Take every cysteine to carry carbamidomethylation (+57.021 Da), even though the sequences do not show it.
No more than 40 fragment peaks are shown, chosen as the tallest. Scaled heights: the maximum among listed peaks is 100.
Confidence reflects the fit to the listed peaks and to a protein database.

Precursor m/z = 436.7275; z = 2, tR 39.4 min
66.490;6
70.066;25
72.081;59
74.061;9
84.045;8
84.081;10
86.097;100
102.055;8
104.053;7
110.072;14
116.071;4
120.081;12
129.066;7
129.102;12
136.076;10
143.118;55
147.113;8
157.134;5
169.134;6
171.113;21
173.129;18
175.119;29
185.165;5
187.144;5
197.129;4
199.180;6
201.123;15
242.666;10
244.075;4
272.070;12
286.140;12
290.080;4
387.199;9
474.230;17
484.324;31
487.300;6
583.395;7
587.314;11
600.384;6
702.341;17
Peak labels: y1 175.119, y3 387.199, y4 474.230, y5 587.314, y6 702.341, b2 171.113, b3 286.140, a2 143.118, LS-CO internal 173.129, LS internal 201.123, immonium P 70.066, immonium L/I 86.097
Peptide: GLDLSPDR (99%)
Mods: none
Theoretical neutral mass: 871.4399 Da
Error: +0.6 ppm
Share of listed intensity explained: 53%
Bonds covered: 5 of 7
Organism: Giardia intestinalis

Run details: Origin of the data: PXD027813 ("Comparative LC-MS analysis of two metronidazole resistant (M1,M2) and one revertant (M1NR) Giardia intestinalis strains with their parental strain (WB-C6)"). The sample analysed here came from Giardia lamblia ATCC 50803. Conditions of this sample: material: trophozoite cells; medium: TYI-S-33; strain: WB-C6; genotype: parental, metronidazole sensitive. Protease for the digest: trypsin. The measurements used Q Exactive Plus as the mass spectrometer and HCD for fragmentation.